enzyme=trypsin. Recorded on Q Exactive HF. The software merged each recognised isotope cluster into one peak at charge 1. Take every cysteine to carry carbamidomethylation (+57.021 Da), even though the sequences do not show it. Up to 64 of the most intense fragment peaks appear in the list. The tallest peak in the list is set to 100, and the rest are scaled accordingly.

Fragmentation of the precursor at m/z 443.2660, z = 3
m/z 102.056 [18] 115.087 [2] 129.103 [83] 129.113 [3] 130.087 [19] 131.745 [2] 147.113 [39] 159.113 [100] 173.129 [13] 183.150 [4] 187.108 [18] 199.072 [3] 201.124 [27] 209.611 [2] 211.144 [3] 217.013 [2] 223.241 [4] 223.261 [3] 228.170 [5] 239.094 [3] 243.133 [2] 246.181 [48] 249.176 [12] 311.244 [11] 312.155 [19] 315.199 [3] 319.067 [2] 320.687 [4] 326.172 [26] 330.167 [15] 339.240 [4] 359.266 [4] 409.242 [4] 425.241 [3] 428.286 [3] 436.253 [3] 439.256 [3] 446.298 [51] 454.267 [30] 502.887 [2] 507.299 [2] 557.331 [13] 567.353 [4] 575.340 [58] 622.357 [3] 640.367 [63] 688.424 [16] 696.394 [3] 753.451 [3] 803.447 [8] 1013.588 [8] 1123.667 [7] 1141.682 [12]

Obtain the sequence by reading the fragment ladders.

For precursor m/z 443.2660 and charge 3+: neutral mass 1326.776 Da.

y series | from C-terminus | start H2O + H+ (19.018):
y1 147.113: +128.095 = K
y2 246.181: +99.068 = V
y3 359.266: +113.085 = L/I
y4 446.298: +87.032 = S
y5 575.340: +129.042 = E
y6 688.424: +113.084 = L/I
y7 803.447: +115.023 = D
y9 1013.588: +210.141 = possibly L/I + P
y10 1141.682: +128.094 = K
From the last y ion to the whole peptide (MH+): 186.10 = possibly S + V

We read the b series from the N-terminus, starting from a proton (1.007):
b2 187.108: +186.101 = possibly S + V
b3 315.199: +128.091 = K
b ion 640.367: +325.168 = residues left unassigned
b ion 753.451: +113.084 = L/I

So far the sequence reads {186.101}K{210.141}DLESLVK, with masses in place of the unread parts. I and L are not distinguished.

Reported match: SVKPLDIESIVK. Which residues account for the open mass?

186.101: SV, 186.100 by calculation
210.141: PL, 210.137 by calculation
Its calculated mass is 1326.776 Da, and the precursor gives 1326.776.

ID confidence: almost certain, 99%
Peaks accounted for: immonium E = 102.06, y1-H2O = 129.10, y1-NH3 = 130.09, y1 = 147.11, a2 = 159.11, int SI-CO = 173.13, int PL-CO = 183.15, b2 = 187.11, int SI = 201.12, int PL = 211.14, y2-H2O = 228.17, int IE = 243.13, y2 = 246.18, int IES-H2O = 312.16, b3 = 315.20, b6²⁺ = 320.69, int PLD = 326.17, int IES = 330.17, int KPL = 339.24, y3 = 359.27, y4-H2O = 428.29, int PLDI = 439.26, y4 = 446.30, int KPLD = 454.27, y9²⁺ = 507.30, y5-H2O = 557.33, y5 = 575.34, b6-H2O = 622.36, b6 = 640.37, y6 = 688.42, b7 = 753.45, y7 = 803.45, y9 = 1013.59, y10-H2O = 1123.67, y10 = 1141.68